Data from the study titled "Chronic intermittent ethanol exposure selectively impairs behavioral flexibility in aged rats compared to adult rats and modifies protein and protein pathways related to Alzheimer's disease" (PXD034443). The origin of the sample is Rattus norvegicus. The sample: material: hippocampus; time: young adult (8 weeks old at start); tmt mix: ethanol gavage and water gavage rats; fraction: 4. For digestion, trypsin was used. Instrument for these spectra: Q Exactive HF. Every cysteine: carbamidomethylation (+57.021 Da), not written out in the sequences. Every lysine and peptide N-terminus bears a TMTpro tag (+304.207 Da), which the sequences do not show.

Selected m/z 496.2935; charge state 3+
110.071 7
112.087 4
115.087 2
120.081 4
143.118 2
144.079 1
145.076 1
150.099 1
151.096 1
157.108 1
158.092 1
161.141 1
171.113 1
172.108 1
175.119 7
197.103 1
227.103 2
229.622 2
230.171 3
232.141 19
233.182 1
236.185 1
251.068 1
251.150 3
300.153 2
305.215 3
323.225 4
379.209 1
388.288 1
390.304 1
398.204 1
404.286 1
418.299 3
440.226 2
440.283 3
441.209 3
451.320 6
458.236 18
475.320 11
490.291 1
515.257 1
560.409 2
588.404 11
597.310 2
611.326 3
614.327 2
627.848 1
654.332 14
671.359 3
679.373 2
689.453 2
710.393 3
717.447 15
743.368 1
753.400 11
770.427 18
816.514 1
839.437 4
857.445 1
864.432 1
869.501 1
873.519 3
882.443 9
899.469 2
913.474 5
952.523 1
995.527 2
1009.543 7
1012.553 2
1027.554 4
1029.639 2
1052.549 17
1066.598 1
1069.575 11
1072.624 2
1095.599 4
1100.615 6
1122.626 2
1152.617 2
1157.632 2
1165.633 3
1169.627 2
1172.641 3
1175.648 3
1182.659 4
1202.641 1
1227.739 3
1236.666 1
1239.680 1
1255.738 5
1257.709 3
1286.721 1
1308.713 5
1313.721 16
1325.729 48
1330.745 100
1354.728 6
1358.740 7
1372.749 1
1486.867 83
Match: LGLEVGRPEGR
Assignment confidence: 0.99
Chemical formula: C58[13C]7H112N18[15N]2O19; Precursor mass error: -0.1 ppm; Protein match: Chondroitin sulfate proteoglycan 4 (Cspg4, Q00657); Order not fixed by the main ion series: G6-R7, P8-E9
Marked peaks: R-17 immonium = 112.087 | y1-18 = 157.108 | y1-17 = 158.092 | y1 = 175.119 | y4^2 = 229.622 | y2 = 232.141 | intact tag = 305.215 | a1 = 390.304 | b1 = 418.299 | y4-18 = 440.226 | y4-17 = 441.209 | y4 = 458.236 | b2 = 475.320 | precursor-18^3 = 490.291 | a3 = 560.409 | b3 = 588.404 | y5-17 = 597.310 | y6-17 = 654.332 | y6 = 671.359 | a4 = 689.453 | b4 = 717.447 | y7-17 = 753.400 | y7 = 770.427 | b5 = 816.514 | y8-17 = 882.443 | y8 = 899.469 | y9-17 = 995.527 | y9 = 1012.553 | b7 = 1029.639 | y10-17 = 1052.549 | y10 = 1069.575 | a9 = 1227.739 | b9 = 1255.738 | precursor = 1486.867